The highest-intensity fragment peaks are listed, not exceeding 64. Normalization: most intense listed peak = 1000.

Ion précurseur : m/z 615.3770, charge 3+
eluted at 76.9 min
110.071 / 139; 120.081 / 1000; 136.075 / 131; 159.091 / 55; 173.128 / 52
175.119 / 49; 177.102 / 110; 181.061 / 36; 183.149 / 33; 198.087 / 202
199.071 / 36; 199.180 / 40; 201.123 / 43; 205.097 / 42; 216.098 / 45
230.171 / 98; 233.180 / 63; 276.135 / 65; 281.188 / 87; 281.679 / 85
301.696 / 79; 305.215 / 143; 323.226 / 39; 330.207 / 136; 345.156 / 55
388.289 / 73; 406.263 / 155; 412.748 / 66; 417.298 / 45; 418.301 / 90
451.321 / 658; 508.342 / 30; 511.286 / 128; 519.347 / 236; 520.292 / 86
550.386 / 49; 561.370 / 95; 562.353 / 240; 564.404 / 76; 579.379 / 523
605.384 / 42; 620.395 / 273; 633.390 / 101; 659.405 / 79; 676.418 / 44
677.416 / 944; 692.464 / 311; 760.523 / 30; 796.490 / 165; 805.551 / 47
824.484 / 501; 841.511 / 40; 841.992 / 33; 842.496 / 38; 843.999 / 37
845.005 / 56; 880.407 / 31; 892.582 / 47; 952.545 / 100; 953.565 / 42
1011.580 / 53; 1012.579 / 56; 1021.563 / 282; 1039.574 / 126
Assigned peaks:
451.32,y_1
579.38,y_2
692.46,y_3
805.55,y_4
892.58,y_5
406.26,b_1
519.35,b_2
620.40,b_3
677.42,b_4
824.48,b_5
952.55,b_6
1039.57,b_7
561.37,y_2-H2O
562.35,y_2-NH3
281.68,y_2-NH3(2+)
659.41,b_4-H2O
1021.56,b_7-H2O
796.49,a_5
1011.58,a_7
173.13,internal SL-CO
177.10,internal GF-CO
198.09,internal QS-H2O
201.12,internal SL
205.10,internal GF
216.10,internal QS
276.14,internal FQ
120.08,Imm-F
305.22,cleaved tag
1012.58,a_7+i
Hits:
- [TMTpro]-TITGFQSLIQK[TMTpro]: confident, 99%
Modifications: a TMTpro tag on the N-terminus and a TMTpro tag on K11; Formula: C72[13C]14H144N16[15N]4O23; Intensity explained: 75%; Source protein: Myotubularin-related protein 10 (MTMR10, Q9NXD2); Location: 427-437; Residues whose order the peaks leave open: none

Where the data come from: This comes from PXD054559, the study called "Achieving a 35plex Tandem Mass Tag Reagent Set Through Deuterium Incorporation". Sample origin: Homo sapiens. Sample conditions: material: cells. Proteolysis was carried out with trypsin. Dissociation method: HCD.